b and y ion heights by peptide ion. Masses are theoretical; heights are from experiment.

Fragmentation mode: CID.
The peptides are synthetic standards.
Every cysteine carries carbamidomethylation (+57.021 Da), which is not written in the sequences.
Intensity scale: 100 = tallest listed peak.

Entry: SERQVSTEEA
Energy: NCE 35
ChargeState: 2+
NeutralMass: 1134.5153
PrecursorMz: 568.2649
masses: [219.098,348.140,373.183,449.188,459.220,460.228,501.242,523.741,524.749,536.220,600.310,635.288,687.342,763.347,788.390,917.432,919.448]
heights: [6,4,3,10,9,1,12,100,25,44,42,8,16,4,18,38,4]
assignment: ["y2","y3","b3","y4","b8++","y8++","b4","b9++","y9++","y5","b5","y6","b6","y7","b7","b8","y8"]

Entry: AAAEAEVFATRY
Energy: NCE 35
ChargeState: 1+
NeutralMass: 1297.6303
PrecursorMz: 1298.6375
masses: [414.198,439.230,510.267,543.241,642.309,657.336,756.404,789.378,860.415,885.446,956.484,961.463,1117.564]
heights: [2,2,2,2,4,2,34,4,4,2,9,2,100]
assignment: ["b5","y3","y4","b6","b7","y5","y6","b8","b9","y7","y8","b10","b11"]

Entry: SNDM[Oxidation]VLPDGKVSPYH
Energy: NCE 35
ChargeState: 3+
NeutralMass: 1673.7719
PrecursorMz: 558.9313
masses: [202.082,301.650,317.109,319.140,394.208,416.193,451.722,464.145,500.248,503.225,563.213,586.784,602.293,606.325,630.300,676.297,678.827,679.842,730.388,737.356,760.359,773.350,787.410,794.377,888.377,902.437,999.489]
heights: [6,2,5,2,51,7,7,7,98,10,1,2,12,21,2,21,2,50,1,100,5,1,4,2,8,3,10]
assignment: ["b2","y5++","b3","y2","y7++","y3","y8++","b4","y9++","y4","b5","b11++","y5","y11++","b12++","b6","b13++","y12++","y6","y13++","b14++","b7","y7","y14++","b8","y8","y9"]

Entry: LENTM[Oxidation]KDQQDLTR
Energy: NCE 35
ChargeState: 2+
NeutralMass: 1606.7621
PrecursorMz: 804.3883
masses: [389.251,504.278,626.304,632.336,683.325,747.846,760.395,848.382,875.422,1003.517,1150.552,1219.526]
heights: [50,20,10,20,100,20,70,30,90,50,20,40]
assignment: ["y3","y4","y10++","y5","y11++","y12++","y6","b7","y7","y8","y9","b10"]

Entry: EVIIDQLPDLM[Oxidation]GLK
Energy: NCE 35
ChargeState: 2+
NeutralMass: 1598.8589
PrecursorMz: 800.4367
masses: [317.218,342.202,455.286,464.254,570.313,573.297,577.338,629.839,686.381,692.365,698.372,735.915,789.417,811.456,902.502,908.509,1023.536,1030.560,1136.620,1145.587,1258.671,1283.655,1371.755,1453.761]
heights: [3,9,4,4,4,1,4,4,8,3,16,1,100,16,22,1,1,10,3,29,13,4,2,4]
assignment: ["y3","b3","b4","y4","b5","y10++","y5","y11++","y12++","y6","b6","y13++","y7","b7","y8","b8","b9","y9","b10","y10","y11","b11","y12","b13"]